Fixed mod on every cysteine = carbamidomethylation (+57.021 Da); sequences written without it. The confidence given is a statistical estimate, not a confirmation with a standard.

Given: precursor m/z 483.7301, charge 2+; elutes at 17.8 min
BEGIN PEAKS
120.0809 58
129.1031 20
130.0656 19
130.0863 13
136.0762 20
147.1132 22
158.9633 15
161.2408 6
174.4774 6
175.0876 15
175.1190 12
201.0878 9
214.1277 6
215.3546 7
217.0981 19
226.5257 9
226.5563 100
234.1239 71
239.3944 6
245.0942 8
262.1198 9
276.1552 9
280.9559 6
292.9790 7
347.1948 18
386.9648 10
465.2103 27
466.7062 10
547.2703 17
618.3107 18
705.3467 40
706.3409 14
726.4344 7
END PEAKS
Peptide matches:
1. NFSAAEAEK (confident)
Modifications: none
Chemical formula: C41H63N11O16
Matched intensity: 49%
Backbone bonds with an ion: 6 of 8
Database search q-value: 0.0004
Precursor neutral mass: 965.446 Da
Peak assignments:
- F immonium, 120.08
- y1-H2O+, 129.10
- y1-NH3+, 130.09
- y1+, 147.11
- internal-AE, 201.09
- a2+, 234.12
- b2-NH3+, 245.09
- b2+, 262.12
- y2+, 276.16
- y3+, 347.19
- y5+, 547.27
- y6+, 618.31
- y7+, 705.35

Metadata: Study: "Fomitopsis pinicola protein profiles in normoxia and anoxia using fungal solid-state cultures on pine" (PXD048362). Organism: Fomitopsis pinicola. Cleaved with trypsin. The spectra were recorded on Orbitrap Exploris 480.